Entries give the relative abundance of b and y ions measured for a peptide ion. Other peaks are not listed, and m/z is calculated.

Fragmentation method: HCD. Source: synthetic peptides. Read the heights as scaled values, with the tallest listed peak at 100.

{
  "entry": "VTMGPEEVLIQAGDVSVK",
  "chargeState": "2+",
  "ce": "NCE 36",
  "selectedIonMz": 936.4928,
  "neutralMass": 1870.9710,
  "ions": [
  {"Mz": 916.510, "y": 100, "annotation": "y9"},
  {"Mz": 1029.594, "y": 97, "annotation": "y10"},
  {"Mz": 675.367, "y": 91, "annotation": "y7"},
  {"Mz": 432.282, "y": 84, "annotation": "y4"},
  {"Mz": 333.213, "y": 76, "annotation": "y3"},
  {"Mz": 803.426, "y": 67, "annotation": "y8"},
  {"Mz": 604.330, "y": 63, "annotation": "y6"},
  {"Mz": 201.123, "y": 51, "annotation": "b2"},
  {"Mz": 1128.662, "y": 45, "annotation": "y11"},
  {"Mz": 147.113, "y": 41, "annotation": "y1"},
  {"Mz": 547.309, "y": 22, "annotation": "y5"},
  {"Mz": 246.181, "y": 22, "annotation": "y2"},
  {"Mz": 1257.705, "y": 20, "annotation": "y12"},
  {"Mz": 1483.800, "y": 16, "annotation": "y14"},
  {"Mz": 1540.822, "y": 12, "annotation": "y15"},
  {"Mz": 1386.747, "y": 11, "annotation": "y13"},
  {"Mz": 615.281, "y": 10, "annotation": "b6"},
  {"Mz": 744.323, "y": 10, "annotation": "b7"},
  {"Mz": 389.185, "y": 9, "annotation": "b4"},
  {"Mz": 332.164, "y": 4, "annotation": "b3"}
]
}

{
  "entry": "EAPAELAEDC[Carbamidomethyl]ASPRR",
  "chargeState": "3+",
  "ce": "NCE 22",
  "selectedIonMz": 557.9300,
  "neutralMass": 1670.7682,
  "ions": [
  {"Mz": 736.352, "y": 100, "annotation": "y13^2"},
  {"Mz": 587.785, "y": 99, "annotation": "y10^2"},
  {"Mz": 531.243, "y": 97, "annotation": "y9^2"},
  {"Mz": 652.307, "y": 53, "annotation": "y11^2"},
  {"Mz": 687.825, "y": 39, "annotation": "y12^2"},
  {"Mz": 298.140, "y": 26, "annotation": "b3"},
  {"Mz": 495.725, "y": 25, "annotation": "y8^2"},
  {"Mz": 201.087, "y": 13, "annotation": "b2"},
  {"Mz": 373.690, "y": 7, "annotation": "y6^2"},
  {"Mz": 431.203, "y": 7, "annotation": "y7^2"},
  {"Mz": 611.304, "y": 1, "annotation": "b6"},
  {"Mz": 771.870, "y": 1, "annotation": "y14^2"},
  {"Mz": 498.219, "y": 1, "annotation": "b5"},
  {"Mz": 369.177, "y": 1, "annotation": "b4"},
  {"Mz": 175.119, "y": 1, "annotation": "y1"},
  {"Mz": 746.373, "y": 1, "annotation": "y6"},
  {"Mz": 258.156, "y": 1, "annotation": "y4^2"},
  {"Mz": 682.341, "y": 1, "annotation": "b7"},
  {"Mz": 428.273, "y": 1, "annotation": "y3"},
  {"Mz": 214.640, "y": 1, "annotation": "y3^2"}
]
}

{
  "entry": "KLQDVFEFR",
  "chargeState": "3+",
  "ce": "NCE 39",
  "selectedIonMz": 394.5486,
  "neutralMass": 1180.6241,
  "ions": [
  {"Mz": 322.187, "y": 100, "annotation": "y2"},
  {"Mz": 175.119, "y": 59, "annotation": "y1"},
  {"Mz": 451.230, "y": 57, "annotation": "y3"},
  {"Mz": 598.298, "y": 45, "annotation": "y4"},
  {"Mz": 485.272, "y": 42, "annotation": "b4"},
  {"Mz": 370.245, "y": 20, "annotation": "b3"},
  {"Mz": 242.186, "y": 15, "annotation": "b2"},
  {"Mz": 584.340, "y": 7, "annotation": "b5"},
  {"Mz": 185.626, "y": 2, "annotation": "b3^2"}
]
}

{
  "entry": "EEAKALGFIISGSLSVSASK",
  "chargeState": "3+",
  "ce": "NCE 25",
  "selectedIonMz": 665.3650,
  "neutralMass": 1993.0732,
  "ions": [
  {"Mz": 922.484, "y": 100, "annotation": "y10"},
  {"Mz": 835.452, "y": 65, "annotation": "y9"},
  {"Mz": 959.520, "y": 60, "annotation": "b9"},
  {"Mz": 846.436, "y": 37, "annotation": "b8"},
  {"Mz": 578.314, "y": 36, "annotation": "y6"},
  {"Mz": 1035.568, "y": 26, "annotation": "y11"},
  {"Mz": 778.430, "y": 23, "annotation": "y8"},
  {"Mz": 480.263, "y": 17, "annotation": "b9^2"},
  {"Mz": 518.288, "y": 14, "annotation": "y11^2"},
  {"Mz": 691.398, "y": 14, "annotation": "y7"},
  {"Mz": 536.805, "y": 12, "annotation": "b10^2"},
  {"Mz": 580.322, "y": 11, "annotation": "b11^2"},
  {"Mz": 491.282, "y": 9, "annotation": "y5"},
  {"Mz": 147.113, "y": 9, "annotation": "y1"},
  {"Mz": 392.214, "y": 8, "annotation": "y4"},
  {"Mz": 1072.604, "y": 8, "annotation": "b10"},
  {"Mz": 652.348, "y": 5, "annotation": "b13^2"},
  {"Mz": 423.721, "y": 5, "annotation": "b8^2"},
  {"Mz": 461.746, "y": 5, "annotation": "y10^2"},
  {"Mz": 305.182, "y": 4, "annotation": "y3"},
  {"Mz": 699.367, "y": 3, "annotation": "b7"},
  {"Mz": 868.501, "y": 3, "annotation": "y18^2"},
  {"Mz": 642.346, "y": 3, "annotation": "b6"},
  {"Mz": 924.491, "y": 3, "annotation": "b19^2"},
  {"Mz": 752.406, "y": 2, "annotation": "b15^2"},
  {"Mz": 529.262, "y": 2, "annotation": "b5"},
  {"Mz": 234.145, "y": 2, "annotation": "y2"},
  {"Mz": 608.832, "y": 2, "annotation": "b12^2"},
  {"Mz": 389.719, "y": 2, "annotation": "y8^2"}
]
}

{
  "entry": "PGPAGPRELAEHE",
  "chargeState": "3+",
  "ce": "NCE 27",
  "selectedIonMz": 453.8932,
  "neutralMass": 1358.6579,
  "ions": [
  {"Mz": 631.810, "y": 100, "annotation": "y12^2"},
  {"Mz": 603.299, "y": 52, "annotation": "y11^2"},
  {"Mz": 155.081, "y": 17, "annotation": "b2"},
  {"Mz": 285.119, "y": 17, "annotation": "y2"},
  {"Mz": 554.773, "y": 13, "annotation": "y10^2"},
  {"Mz": 538.280, "y": 12, "annotation": "b11^2"},
  {"Mz": 519.254, "y": 11, "annotation": "y9^2"},
  {"Mz": 148.060, "y": 4, "annotation": "y1"},
  {"Mz": 473.759, "y": 4, "annotation": "b10^2"},
  {"Mz": 606.810, "y": 2, "annotation": "b12^2"},
  {"Mz": 323.171, "y": 2, "annotation": "b4"},
  {"Mz": 414.162, "y": 2, "annotation": "y3"},
  {"Mz": 1075.553, "y": 2, "annotation": "b11"},
  {"Mz": 490.743, "y": 2, "annotation": "y8^2"},
  {"Mz": 598.283, "y": 2, "annotation": "y5"},
  {"Mz": 980.480, "y": 2, "annotation": "y8"},
  {"Mz": 485.199, "y": 2, "annotation": "y4"},
  {"Mz": 438.240, "y": 1, "annotation": "b9^2"},
  {"Mz": 380.193, "y": 1, "annotation": "b5"},
  {"Mz": 1037.501, "y": 1, "annotation": "y9"},
  {"Mz": 252.134, "y": 1, "annotation": "b3"},
  {"Mz": 946.510, "y": 1, "annotation": "b10"},
  {"Mz": 1108.538, "y": 1, "annotation": "y10"},
  {"Mz": 381.698, "y": 1, "annotation": "b8^2"},
  {"Mz": 727.326, "y": 1, "annotation": "y6"},
  {"Mz": 317.177, "y": 1, "annotation": "b7^2"}
]
}

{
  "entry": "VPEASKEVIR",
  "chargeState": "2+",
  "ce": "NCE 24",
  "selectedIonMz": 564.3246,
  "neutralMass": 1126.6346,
  "ions": [
  {"Mz": 514.790, "y": 100, "annotation": "y9^2"},
  {"Mz": 931.521, "y": 12, "annotation": "y8"},
  {"Mz": 802.478, "y": 7, "annotation": "y7"},
  {"Mz": 466.264, "y": 7, "annotation": "y8^2"},
  {"Mz": 731.441, "y": 6, "annotation": "y6"},
  {"Mz": 197.128, "y": 5, "annotation": "b2"},
  {"Mz": 326.171, "y": 4, "annotation": "b3"},
  {"Mz": 516.314, "y": 4, "annotation": "y4"},
  {"Mz": 371.193, "y": 4, "annotation": "b7^2"},
  {"Mz": 1028.573, "y": 3, "annotation": "y9"},
  {"Mz": 397.208, "y": 3, "annotation": "b4"},
  {"Mz": 175.119, "y": 3, "annotation": "y1"},
  {"Mz": 644.409, "y": 3, "annotation": "y5"},
  {"Mz": 953.530, "y": 2, "annotation": "b9"},
  {"Mz": 612.335, "y": 2, "annotation": "b6"},
  {"Mz": 387.271, "y": 2, "annotation": "y3"},
  {"Mz": 401.743, "y": 1, "annotation": "y7^2"},
  {"Mz": 840.446, "y": 1, "annotation": "b8"},
  {"Mz": 484.240, "y": 1, "annotation": "b5"},
  {"Mz": 288.203, "y": 1, "annotation": "y2"}
]
}

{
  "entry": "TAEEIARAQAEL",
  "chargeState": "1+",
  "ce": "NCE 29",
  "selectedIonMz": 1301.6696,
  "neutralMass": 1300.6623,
  "ions": [
  {"Mz": 1170.575, "y": 100, "annotation": "b11"},
  {"Mz": 1000.542, "y": 67, "annotation": "y9"},
  {"Mz": 871.500, "y": 64, "annotation": "y8"},
  {"Mz": 771.400, "y": 45, "annotation": "b7"},
  {"Mz": 431.177, "y": 23, "annotation": "b4"},
  {"Mz": 1041.532, "y": 19, "annotation": "b10"},
  {"Mz": 615.298, "y": 17, "annotation": "b6"},
  {"Mz": 758.416, "y": 16, "annotation": "y7"},
  {"Mz": 544.261, "y": 15, "annotation": "b5"},
  {"Mz": 687.378, "y": 13, "annotation": "y6"}
]
}

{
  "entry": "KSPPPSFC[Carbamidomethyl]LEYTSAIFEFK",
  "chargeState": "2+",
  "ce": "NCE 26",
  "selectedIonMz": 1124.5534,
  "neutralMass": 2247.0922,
  "ions": [
  {"Mz": 1016.990, "y": 100, "annotation": "y17^2"},
  {"Mz": 294.181, "y": 38, "annotation": "y2"},
  {"Mz": 570.292, "y": 27, "annotation": "y4"},
  {"Mz": 968.464, "y": 18, "annotation": "y16^2"},
  {"Mz": 423.224, "y": 14, "annotation": "y3"},
  {"Mz": 1060.506, "y": 10, "annotation": "y18^2"},
  {"Mz": 841.445, "y": 9, "annotation": "y7"},
  {"Mz": 683.376, "y": 9, "annotation": "y5"},
  {"Mz": 1105.556, "y": 4, "annotation": "y9"},
  {"Mz": 942.493, "y": 4, "annotation": "y8"},
  {"Mz": 216.134, "y": 4, "annotation": "b2"},
  {"Mz": 839.911, "y": 4, "annotation": "b15^2"},
  {"Mz": 313.187, "y": 3, "annotation": "b3"},
  {"Mz": 1051.501, "y": 3, "annotation": "b18^2"},
  {"Mz": 147.113, "y": 3, "annotation": "y1"}
]
}